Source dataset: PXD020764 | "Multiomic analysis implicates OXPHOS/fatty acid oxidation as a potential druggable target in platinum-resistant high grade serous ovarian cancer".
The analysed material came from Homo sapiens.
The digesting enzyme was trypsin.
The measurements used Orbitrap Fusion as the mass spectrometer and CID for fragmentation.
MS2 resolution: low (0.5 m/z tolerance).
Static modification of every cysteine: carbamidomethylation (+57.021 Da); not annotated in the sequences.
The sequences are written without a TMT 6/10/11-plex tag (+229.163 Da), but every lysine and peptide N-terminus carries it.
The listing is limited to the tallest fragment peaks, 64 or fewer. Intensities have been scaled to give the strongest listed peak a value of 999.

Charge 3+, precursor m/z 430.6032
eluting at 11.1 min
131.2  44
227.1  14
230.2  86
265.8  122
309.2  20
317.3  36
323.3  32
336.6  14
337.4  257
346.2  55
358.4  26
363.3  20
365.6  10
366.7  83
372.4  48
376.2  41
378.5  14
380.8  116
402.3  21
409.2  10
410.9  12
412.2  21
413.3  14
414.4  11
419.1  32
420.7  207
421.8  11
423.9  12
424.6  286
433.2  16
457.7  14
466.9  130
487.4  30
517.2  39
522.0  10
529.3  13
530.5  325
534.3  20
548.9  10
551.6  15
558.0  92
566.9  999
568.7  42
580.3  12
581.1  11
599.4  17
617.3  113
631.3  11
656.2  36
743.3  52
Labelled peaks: {"376.2": "y1 +K", "530.5": "y3 +PG", "265.8": "y3^2", "617.3": "y4 +S", "309.2": "y4^2", "487.4": "y7^2 +ISR", "317.3": "b1 +S", "517.2": "b3 +IS", "337.4": "b4^2 +R", "380.8": "b5^2 +S", "412.2": "b2-H2O", "743.3": "b5-NH3", "402.3": "a2", "420.7": "b6-NH3^2 or b6-H2O^2", "424.6": "precursor-H2O^3"}
ID: SISRSPGK [99%]
Modifications: only the fixed ones
Calculated monoisotopic mass: 1288.7869 Da
Explained intensity: 46%
Observed mass: 1288.788 Da
Residues the ladder does not order: I2-S3, P6-G7